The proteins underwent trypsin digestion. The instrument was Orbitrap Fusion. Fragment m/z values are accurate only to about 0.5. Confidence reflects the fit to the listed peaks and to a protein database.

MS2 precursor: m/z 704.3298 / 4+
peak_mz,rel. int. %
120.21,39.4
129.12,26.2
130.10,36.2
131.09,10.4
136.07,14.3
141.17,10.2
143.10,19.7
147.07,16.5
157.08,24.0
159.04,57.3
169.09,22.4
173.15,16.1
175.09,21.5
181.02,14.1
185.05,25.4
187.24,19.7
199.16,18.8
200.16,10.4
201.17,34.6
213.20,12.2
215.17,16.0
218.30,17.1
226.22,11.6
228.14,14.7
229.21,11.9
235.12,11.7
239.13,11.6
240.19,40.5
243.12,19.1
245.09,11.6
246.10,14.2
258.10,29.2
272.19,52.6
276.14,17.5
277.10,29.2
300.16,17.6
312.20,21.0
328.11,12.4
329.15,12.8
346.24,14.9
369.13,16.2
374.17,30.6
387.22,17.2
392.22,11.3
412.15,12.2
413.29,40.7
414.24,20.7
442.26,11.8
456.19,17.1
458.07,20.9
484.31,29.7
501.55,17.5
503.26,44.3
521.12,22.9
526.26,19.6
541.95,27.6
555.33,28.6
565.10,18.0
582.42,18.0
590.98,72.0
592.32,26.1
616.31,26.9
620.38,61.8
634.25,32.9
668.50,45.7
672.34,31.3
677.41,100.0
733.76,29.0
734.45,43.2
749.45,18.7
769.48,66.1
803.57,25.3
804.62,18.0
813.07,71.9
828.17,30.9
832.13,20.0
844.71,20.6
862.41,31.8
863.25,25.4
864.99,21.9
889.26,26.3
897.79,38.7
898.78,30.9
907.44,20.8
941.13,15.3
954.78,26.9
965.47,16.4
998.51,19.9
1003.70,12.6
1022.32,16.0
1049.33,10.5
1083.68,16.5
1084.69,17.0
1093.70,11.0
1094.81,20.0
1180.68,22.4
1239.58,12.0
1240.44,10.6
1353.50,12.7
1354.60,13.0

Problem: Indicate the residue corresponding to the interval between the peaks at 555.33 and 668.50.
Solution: Gap of 113.17 observed, consistent with residue mass 113.08 for leucine or isoleucine (L/I).

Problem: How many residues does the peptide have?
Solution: It has 25 residues.

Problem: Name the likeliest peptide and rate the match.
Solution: EDFELWSLAVSAINGC(cam)GHC(cam)LAAHEK
Reliability: secure, 99%

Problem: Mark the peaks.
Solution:
  147.07 y1
  276.14 y2
  413.29 y3
  484.31 y4
  555.33 y5
  668.50 y6
  828.17 y7
  965.47 y8
  1239.58 y11
  620.38 y11(2+)
  1353.50 y12
  677.41 y12(2+)
  733.76 y13(2+)
  769.48 y14(2+)
  813.07 y15(2+)
  862.41 y16(2+)
  897.79 y17(2+)
  954.78 y18(2+)
  245.09 b2
  392.22 b3
  521.12 b4
  634.25 b5
  907.44 b7
  129.12 y1-H2O
  374.17 b3-H2O
  503.26 b4-H2O
  616.31 b5-H2O
  120.21 F immonium
  159.04 W immonium
  1240.44 y11+i
  1354.60 y12+i

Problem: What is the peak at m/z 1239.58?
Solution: m/z 1239.58 is assigned as y11, that is, the last 11 residues (GCGHCLAAHEK), charge 1+.

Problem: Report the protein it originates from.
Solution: Alkyl hydroperoxide reductase AhpD (ahpD, Q50441), residues 115 to 139.

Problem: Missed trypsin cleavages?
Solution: Zero.

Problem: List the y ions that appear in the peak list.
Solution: y1, y2, y3, y4, y5, y6, y7, y8, y11, y12, y13, y14, y15, y16, y17 and y18.